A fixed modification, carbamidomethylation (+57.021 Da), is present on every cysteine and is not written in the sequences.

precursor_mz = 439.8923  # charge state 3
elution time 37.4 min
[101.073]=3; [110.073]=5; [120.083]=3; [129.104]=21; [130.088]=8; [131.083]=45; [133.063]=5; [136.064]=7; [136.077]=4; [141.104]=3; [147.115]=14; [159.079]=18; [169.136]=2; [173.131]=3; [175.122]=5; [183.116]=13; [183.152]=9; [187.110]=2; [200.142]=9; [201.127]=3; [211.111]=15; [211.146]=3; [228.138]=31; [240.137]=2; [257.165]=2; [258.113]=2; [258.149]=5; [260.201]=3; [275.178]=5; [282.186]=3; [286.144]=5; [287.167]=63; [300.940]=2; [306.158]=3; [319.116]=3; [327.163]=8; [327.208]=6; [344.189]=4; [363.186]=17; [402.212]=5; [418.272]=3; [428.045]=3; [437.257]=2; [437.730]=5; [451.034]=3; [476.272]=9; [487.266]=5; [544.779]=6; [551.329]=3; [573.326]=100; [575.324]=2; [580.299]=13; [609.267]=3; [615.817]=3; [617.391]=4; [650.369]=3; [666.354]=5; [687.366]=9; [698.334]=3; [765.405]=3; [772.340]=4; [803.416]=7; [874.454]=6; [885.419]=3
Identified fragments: 147.115 -> y1 +K | 275.178 -> y2 +Q | 551.329 -> y4 +YL | 666.354 -> y5 +D | 803.416 -> y6 +H | 402.212 -> y6++ | 874.454 -> y7 +A | 437.730 -> y7++ | 487.266 -> y8++ +V | 544.779 -> y9++ +D | 580.299 -> y10++ +A | 615.817 -> y11++ +A | 159.079 -> b2 +SA | 129.104 -> y1-H2O | 130.088 -> y1-NH3 | 257.165 -> y2-H2O | 258.149 -> y2-NH3 | 131.083 -> a2 | 258.113 -> AAD internal | 286.144 -> ADV internal | 101.073 -> imm(Q) | 110.073 -> imm(H) | 136.077 -> imm(Y)
Peptide call: SAADVAHDYLQK (99%)
Modifications: none
Precursor mass error: +14.4 ppm
Share of listed intensity explained: 34%
Bond coverage: 10 of 11
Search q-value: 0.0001
Neutral mass: 1316.655 Da

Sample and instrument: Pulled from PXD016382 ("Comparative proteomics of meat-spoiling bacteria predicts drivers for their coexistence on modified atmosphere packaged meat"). Proteolytic enzyme: trypsin. Mass spectrometer: Q Exactive HF-X. Fragmentation method: HCD.